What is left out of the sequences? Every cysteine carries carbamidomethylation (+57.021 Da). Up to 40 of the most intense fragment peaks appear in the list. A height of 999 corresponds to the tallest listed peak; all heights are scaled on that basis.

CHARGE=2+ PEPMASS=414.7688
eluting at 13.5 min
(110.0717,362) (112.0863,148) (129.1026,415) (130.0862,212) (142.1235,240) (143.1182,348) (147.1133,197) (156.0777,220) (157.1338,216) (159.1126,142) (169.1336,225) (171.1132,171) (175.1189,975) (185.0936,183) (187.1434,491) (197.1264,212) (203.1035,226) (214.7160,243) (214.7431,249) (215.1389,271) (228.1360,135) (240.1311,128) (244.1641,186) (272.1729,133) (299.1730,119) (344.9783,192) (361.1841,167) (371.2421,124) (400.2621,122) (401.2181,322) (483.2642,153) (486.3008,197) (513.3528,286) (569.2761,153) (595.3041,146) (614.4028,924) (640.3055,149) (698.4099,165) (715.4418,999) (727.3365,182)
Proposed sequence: ITTLRPK
Reliability: 0.99
Competing matches: none
Elemental formula: C37H69N11O10; Mass error: +0.2 ppm; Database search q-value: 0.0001; Protein match: Cell division protein SepF (sepF, P9WGJ5); Protein positions: 130-136; Precursor neutral mass: 827.523 Da; Order not shown by the fragments: none
Fragment ions: 715.4418 is y6, 614.4028 is y5, 187.1434 is a2, 129.1026 is y1-H2O, 513.3528 is y4, 215.1389 is b2, 197.1264 is b2-H2O, 130.0862 is y1-NH3, 147.1133 is y1, 244.1641 is y2, 698.4099 is y6-NH3, 112.0863 is R-NH3 immonium, 371.2421 is internal TLR, 400.2621 is y3

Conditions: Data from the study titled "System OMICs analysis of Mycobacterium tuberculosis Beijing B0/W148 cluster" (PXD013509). Biological source: Mycobacterium tuberculosis. Proteogenomic and multi-omics characterisation of Mycobacterium tuberculosis strain RUS_B0, a representative of the Beijing B0/W148 cluster, compared with reference strain H37Rv. Label-free proteomics of cultured cells was combined with genome and RNA-seq data to find expression differences, correct gene start sites and identify new genes; the H37Rv proteome came from a separate dataset. Sample conditions: material: cells; medium: Middlebrook 7H9 with OADC; extract: whole-cell lysate, in-gel trypsin digest. Digestion of the proteins employed trypsin. The experiment used Q Exactive as its mass spectrometer.